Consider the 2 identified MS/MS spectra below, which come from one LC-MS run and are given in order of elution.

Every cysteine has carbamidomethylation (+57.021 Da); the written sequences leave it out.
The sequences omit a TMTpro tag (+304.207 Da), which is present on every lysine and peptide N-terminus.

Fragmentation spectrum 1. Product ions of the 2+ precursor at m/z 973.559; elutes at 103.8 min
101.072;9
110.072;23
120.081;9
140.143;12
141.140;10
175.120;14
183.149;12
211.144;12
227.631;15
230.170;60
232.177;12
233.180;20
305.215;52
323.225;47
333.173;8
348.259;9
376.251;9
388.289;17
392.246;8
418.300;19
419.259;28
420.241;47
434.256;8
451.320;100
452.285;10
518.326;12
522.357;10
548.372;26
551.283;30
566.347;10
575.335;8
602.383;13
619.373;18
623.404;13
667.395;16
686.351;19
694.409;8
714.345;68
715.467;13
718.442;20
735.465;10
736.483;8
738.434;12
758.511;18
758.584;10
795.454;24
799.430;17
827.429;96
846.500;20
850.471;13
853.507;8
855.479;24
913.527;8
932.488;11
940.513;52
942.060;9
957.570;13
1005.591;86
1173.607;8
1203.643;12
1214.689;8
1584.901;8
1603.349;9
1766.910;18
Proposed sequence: DMYLIPLGATDK with an M+1 precursor - 0.99
Molecular formula: C76[13C]14H147N15[15N]4O25S; Backbone bonds with an ion: 10 of 11; Order not shown by the fragments: P6-L7
Peak assignments: 451.320 y1, 827.429 b4, 1005.591 y7, 714.345 b3, 940.513 b5, 305.215 cleaved tag, 420.241 b1, 551.283 b2, 795.454 y5, 686.351 a3, 799.430 a4, 667.395 y3, 738.434 y4, 211.144 internal IP, 183.149 internal IP-CO, 566.347 y2, 392.246 a1

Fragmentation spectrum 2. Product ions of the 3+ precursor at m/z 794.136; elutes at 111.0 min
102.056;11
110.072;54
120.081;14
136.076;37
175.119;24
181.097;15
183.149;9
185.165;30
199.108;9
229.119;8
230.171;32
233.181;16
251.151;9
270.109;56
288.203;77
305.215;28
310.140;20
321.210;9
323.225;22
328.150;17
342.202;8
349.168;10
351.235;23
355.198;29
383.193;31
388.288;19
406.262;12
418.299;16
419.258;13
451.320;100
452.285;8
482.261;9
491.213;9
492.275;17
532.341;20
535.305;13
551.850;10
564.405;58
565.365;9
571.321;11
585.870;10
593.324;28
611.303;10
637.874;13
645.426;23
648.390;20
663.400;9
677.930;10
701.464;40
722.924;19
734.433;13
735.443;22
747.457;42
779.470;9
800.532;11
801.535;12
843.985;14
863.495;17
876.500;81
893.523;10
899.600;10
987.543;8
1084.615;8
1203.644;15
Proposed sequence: TELVEPTEYLVVHLK with an M+2 precursor - 0.99
Molecular formula: C98[13C]14H182N20[15N]4O31; Backbone bonds with an ion: 11 of 14; Order not shown by the fragments: P6-E8, Y9-L10
Peak assignments: 451.320 y1, 876.500 b5, 564.405 y2, 110.072 H immonium, 747.457 b4, 701.464 y3, 136.076 Y immonium, 305.215 cleaved tag, 351.235 y3++, 648.390 b3, 310.140 internal EPT-H2O, 328.150 internal EPT, 1203.644 b8, 535.305 b2, 801.535 y4 isotope, 406.262 b1, 800.532 y4, 102.056 E immonium, 899.600 y5, 491.213 internal PTEY, 342.202 internal ELV

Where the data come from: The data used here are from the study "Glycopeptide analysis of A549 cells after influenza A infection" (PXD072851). Experimental condition: organism: Homo sapiens; influenza A virus; strain: A549; material: cells; fraction: F14. Enzyme: trypsin. Fragmentation was carried out by HCD.